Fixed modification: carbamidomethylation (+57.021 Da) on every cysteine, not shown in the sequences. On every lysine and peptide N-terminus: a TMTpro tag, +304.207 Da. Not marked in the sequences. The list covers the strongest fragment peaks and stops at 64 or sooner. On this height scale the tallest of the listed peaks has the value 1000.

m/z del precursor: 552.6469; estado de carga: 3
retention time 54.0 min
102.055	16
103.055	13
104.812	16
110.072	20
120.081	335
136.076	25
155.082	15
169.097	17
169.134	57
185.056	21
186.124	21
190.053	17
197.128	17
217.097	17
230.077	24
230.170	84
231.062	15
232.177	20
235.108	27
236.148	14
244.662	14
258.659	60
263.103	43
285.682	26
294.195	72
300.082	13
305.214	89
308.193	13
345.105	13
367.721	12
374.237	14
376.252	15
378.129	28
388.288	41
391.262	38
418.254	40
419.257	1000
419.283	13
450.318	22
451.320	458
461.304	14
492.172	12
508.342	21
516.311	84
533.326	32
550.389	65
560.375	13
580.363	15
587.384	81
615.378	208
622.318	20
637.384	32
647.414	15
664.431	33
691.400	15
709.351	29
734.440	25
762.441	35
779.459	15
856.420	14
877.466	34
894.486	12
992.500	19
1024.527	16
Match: NPVFDDNVK
Est. probability: 0.99
PTMs: only the fixed ones
Elemental formula: C62[13C]14H120N14[15N]4O22
Theoretical neutral mass: 1654.9176 Da
Mass error: +0.8 ppm
Backbone bonds with an ion: 8 of 8
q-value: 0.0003
Neutral mass: 1654.919 Da
Labelled peaks:
102.055	16 = unassigned
103.055	13 = unassigned
104.812	16 = unassigned
110.072	20 = unassigned
120.081	335 = imm. F
136.076	25 = unassigned
155.082	15 = unassigned
169.097	17 = unassigned
169.134	57 = PV-CO internal
185.056	21 = unassigned
186.124	21 = unassigned
190.053	17 = unassigned
197.128	17 = PV internal
217.097	17 = unassigned
230.077	24 = DN internal
230.170	84 = unassigned
231.062	15 = DD internal
232.177	20 = unassigned
235.108	27 = FD-CO internal
236.148	14 = unassigned
244.662	14 = unassigned
258.659	60 = unassigned
263.103	43 = FD internal
285.682	26 = unassigned
294.195	72 = unassigned
300.082	13 = unassigned
305.214	89 = tag ion
308.193	13 = unassigned
345.105	13 = DDN internal
367.721	12 = unassigned
374.237	14 = unassigned
376.252	15 = unassigned
378.129	28 = FDD internal
388.288	41 = unassigned
391.262	38 = a1+
418.254	40 = unassigned
419.257	1000 = b1+
419.283	13 = unassigned
450.318	22 = unassigned
451.320	458 = y1+
461.304	14 = unassigned
492.172	12 = FDDN internal
508.342	21 = unassigned
516.311	84 = b2+
533.326	32 = unassigned
550.389	65 = y2+
560.375	13 = unassigned
580.363	15 = unassigned
587.384	81 = a3+
615.378	208 = b3+
622.318	20 = unassigned
637.384	32 = unassigned
647.414	15 = unassigned
664.431	33 = y3+
691.400	15 = unassigned
709.351	29 = unassigned
734.440	25 = unassigned
762.441	35 = b4+
779.459	15 = y4+
856.420	14 = unassigned
877.466	34 = b5+
894.486	12 = y5+
992.500	19 = b6+
1024.527	16 = y6-NH3+

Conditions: The sample material stems from Arabidopsis thaliana. Nine-day-old seedlings were lysed in SDT buffer, digested with trypsin by FASP, and 100 µg peptides per sample were TMT-labelled. The pooled peptides were fractionated and analysed by LC-MS/MS on a Q Exactive HF. Conditions of this sample: material: seedlings; medium: MS solid medium. Protein digestion was performed with trypsin. Acquired on Q Exactive HF with HCD.